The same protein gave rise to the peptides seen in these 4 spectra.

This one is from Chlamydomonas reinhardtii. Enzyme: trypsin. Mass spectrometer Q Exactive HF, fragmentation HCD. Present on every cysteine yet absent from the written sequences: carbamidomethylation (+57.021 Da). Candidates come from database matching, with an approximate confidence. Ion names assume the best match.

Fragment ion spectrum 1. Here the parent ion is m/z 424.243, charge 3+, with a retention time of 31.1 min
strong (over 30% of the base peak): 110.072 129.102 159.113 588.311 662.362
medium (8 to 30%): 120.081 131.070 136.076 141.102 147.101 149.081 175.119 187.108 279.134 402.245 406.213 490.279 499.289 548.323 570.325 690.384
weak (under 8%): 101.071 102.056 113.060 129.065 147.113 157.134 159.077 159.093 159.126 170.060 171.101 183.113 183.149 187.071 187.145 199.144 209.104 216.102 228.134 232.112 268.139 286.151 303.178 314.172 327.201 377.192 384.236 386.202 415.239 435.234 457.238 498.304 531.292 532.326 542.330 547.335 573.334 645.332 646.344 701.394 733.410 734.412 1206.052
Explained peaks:
| m/z | ion |
|---|---|
| 175.119 | y1 |
| 303.178 | y2 |
| 402.245 | y3 |
| 531.292 | y4 |
| 588.311 | y5 |
| 701.394 | y6 |
| 386.202 | b4 |
| 499.289 | b5 |
| 570.325 | b6 |
| 435.234 | b9^2+ |
| 286.151 | y2-NH3 |
| 384.236 | y3-H2O |
| 120.081 | b3-H2O^2+ |
| 542.330 | a6 |
| 314.172 | internal-AEI |
| 101.071 | imm Q |
| 102.056 | imm E |
Putative IDs: {"KGAEIALGEVQR": "confident, 99%"}

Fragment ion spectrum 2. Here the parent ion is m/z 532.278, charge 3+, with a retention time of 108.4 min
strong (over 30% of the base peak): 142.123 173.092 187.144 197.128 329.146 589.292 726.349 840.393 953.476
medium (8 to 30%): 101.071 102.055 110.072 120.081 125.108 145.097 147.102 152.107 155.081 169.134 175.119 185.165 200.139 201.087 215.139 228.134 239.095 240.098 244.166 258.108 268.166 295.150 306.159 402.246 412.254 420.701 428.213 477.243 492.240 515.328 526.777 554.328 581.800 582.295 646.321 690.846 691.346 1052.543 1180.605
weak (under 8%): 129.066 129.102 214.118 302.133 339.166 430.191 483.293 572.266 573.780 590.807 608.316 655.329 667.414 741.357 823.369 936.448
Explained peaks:
| m/z | ion |
|---|---|
| 175.119 | y1 |
| 306.159 | y2 |
| 492.240 | y3 |
| 589.292 | y4 |
| 295.150 | y4^2+ |
| 726.349 | y5 |
| 840.393 | y6 |
| 420.701 | y6^2+ |
| 953.476 | y7 |
| 477.243 | y7^2+ |
| 1052.543 | y8 |
| 526.777 | y8^2+ |
| 1180.605 | y9 |
| 590.807 | y9^2+ |
| 655.329 | y10^2+ |
| 690.846 | y11^2+ |
| 215.139 | b2 |
| 572.266 | y4-NH3 |
| 823.369 | y6-NH3 |
| 936.448 | y7-NH3 |
| 582.295 | y9-NH3^2+ |
| 646.321 | y10-H2O^2+ |
| 197.128 | b2-H2O |
| 268.166 | b3-H2O |
| 187.144 | a2 |
| 145.097 | internal-TA-CO |
| 155.081 | internal-TA-H2O |
| 173.092 | internal-TA |
| 200.139 | internal-QV-CO |
| 201.087 | internal-AE |
| 228.134 | internal-QV |
| 240.098 | internal-EQ-H2O |
| 258.108 | internal-EQ |
| 302.133 | internal-TAE |
| 329.146 | internal-AEQ |
| 428.213 | internal-AEQV |
| 430.191 | internal-TAEQ |
| 101.071 | imm Q |
| 102.055 | imm E |
| 110.072 | imm H |
| 691.346 | y11^2+ 13C |
Putative IDs: {"LTAEQVLNHPWMR": "confident, 99%"}

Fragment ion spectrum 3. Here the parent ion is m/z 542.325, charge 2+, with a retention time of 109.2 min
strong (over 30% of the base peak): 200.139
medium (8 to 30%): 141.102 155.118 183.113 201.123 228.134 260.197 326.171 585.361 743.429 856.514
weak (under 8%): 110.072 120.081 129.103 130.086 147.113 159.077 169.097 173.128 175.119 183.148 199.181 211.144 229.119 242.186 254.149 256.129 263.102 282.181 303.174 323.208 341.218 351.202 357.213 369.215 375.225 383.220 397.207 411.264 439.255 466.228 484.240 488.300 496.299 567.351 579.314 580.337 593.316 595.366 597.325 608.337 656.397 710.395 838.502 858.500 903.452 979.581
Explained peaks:
| m/z | ion |
|---|---|
| 147.113 | y1 |
| 260.197 | y2 |
| 375.225 | y3 |
| 585.361 | y5 |
| 656.397 | y6 |
| 743.429 | y7 |
| 856.514 | y8 |
| 228.134 | b2 |
| 341.218 | b3 |
| 129.103 | y1-H2O |
| 130.086 | y1-NH3 |
| 242.186 | y2-H2O |
| 357.213 | y3-H2O |
| 567.351 | y5-H2O |
| 838.502 | y8-H2O |
| 323.208 | b3-H2O |
| 579.314 | b6-NH3 |
| 200.139 | a2 |
| 141.102 | internal-AP-CO |
| 159.077 | internal-SA |
| 169.097 | internal-AP |
| 173.128 | internal-LS-CO |
| 183.113 | internal-LS-H2O |
| 183.148 | internal-PL-CO |
| 201.123 | internal-LS |
| 211.144 | internal-PL |
| 229.119 | internal-LD |
| 256.129 | internal-SAP |
| 282.181 | internal-APL |
| 326.171 | internal-PLD |
| 369.215 | internal-LSAP |
| 397.207 | internal-APLD |
| 439.255 | internal-PLDL |
Putative IDs: {"NILSAPLDLK": "confident, 99%"}

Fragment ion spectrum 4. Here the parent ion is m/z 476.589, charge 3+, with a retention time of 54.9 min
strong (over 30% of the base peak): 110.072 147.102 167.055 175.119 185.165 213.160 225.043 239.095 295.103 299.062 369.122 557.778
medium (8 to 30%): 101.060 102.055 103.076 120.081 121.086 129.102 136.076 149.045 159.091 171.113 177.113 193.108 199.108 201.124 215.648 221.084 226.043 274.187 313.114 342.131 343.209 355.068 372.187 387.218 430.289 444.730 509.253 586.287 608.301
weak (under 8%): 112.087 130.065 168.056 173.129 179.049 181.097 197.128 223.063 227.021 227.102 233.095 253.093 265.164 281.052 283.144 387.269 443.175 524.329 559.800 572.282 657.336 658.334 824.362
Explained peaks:
| m/z | ion |
|---|---|
| 175.119 | y1 |
| 430.289 | y3 |
| 215.648 | y3^2+ |
| 387.218 | y6^2+ |
| 444.730 | y7^2+ |
| 509.253 | y8^2+ |
| 557.778 | y9^2+ |
| 372.187 | y9^3+ |
| 608.301 | y10^2+ |
| 213.160 | b2 |
| 657.336 | y5-NH3 |
| 185.165 | a2 |
| 342.131 | internal-PED |
| 443.175 | internal-TPED |
| 102.055 | imm E |
| 112.087 | imm R-NH3 |
Putative IDs: {"LVTPEDVEDVRR": "confident, 99%"}

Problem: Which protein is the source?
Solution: Calcium-dependent protein kinase (CHLRE_19g750597v5, A0A2K3CND8).

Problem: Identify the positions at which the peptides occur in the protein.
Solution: LVTPEDVEDVRR (70-81), NILSAPLDLK (245-254), LTAEQVLNHPWMR (281-293), KGAEIALGEVQR (367-378).

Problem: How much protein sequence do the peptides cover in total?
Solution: Of 541 residues, they cover 47 (9%).